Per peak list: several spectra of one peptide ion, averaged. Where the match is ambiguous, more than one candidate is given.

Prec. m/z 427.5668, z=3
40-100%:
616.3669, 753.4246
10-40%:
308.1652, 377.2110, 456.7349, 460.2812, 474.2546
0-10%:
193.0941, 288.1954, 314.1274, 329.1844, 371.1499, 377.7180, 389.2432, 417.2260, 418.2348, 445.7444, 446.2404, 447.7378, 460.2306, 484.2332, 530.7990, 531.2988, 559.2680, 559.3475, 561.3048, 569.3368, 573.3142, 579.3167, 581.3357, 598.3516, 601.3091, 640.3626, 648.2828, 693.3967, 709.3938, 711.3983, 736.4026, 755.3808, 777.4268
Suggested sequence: GYIGHHGVATLR (very strong, 99%)
Modifications: none
Monoisotopic mass: 1279.6786 Da
Bonds covered: 9 of 11
Fragment ions: y6 = 616.37; y7 = 753.42; y4 = 460.28; y7²⁺ = 377.21; internal-IGH = 308.17; y9²⁺ = 474.25; y5 = 559.35; y7-NH3 = 736.40; y10²⁺ iso1 = 531.30; y3 = 389.24; y8²⁺ = 445.74; y10²⁺ = 530.80; y7²⁺ iso1 = 377.72; a2 = 193.09; y6-H2O = 598.35; y2 = 288.20; y8²⁺ iso1 = 446.24

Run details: Organism of origin: Zea mays. For these spectra the fragmentation method was CID.